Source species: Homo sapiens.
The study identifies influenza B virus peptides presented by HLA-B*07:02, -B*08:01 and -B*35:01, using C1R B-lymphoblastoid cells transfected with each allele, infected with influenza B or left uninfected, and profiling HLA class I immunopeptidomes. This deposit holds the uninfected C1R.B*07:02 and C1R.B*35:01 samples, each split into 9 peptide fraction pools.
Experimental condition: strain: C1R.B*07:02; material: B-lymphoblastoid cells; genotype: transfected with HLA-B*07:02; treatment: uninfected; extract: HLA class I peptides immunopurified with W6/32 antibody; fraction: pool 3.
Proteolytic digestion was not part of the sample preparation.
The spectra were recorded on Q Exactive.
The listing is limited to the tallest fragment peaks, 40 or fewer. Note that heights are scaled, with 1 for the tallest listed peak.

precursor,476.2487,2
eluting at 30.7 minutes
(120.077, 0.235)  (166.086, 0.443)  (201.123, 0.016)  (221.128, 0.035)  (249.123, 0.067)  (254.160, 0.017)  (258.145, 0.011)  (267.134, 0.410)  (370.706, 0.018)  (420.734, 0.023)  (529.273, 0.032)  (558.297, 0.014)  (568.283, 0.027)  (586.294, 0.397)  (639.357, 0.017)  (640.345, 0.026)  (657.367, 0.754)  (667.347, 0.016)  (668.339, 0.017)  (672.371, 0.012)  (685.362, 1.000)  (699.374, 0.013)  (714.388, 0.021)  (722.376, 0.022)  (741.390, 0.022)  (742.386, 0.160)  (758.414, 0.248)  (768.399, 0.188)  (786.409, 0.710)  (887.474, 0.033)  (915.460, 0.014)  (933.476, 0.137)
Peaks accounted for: 166.086 [y1], 201.123 [internal-VT], 249.123 [y2-H2O], 254.160 [b2], 258.145 [internal-GVT], 267.134 [y2], 529.273 [b5], 558.297 [a6], 568.283 [b6-H2O], 586.294 [b6], 657.367 [a7], 667.347 [b7-H2O], 668.339 [b7-NH3], 685.362 [b7], 758.414 [a8], 768.399 [b8-H2O], 786.409 [b8]
First choice: RPSTSGVTF
Estimated probability: 0.99
Molecular formula: C41H66N12O14 | Calculated mass: 950.4821 Da | Precursor mass error: +0.7 ppm | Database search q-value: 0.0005 | Species: Homo sapiens | Order not shown by the fragments: R1-P2, S3-S5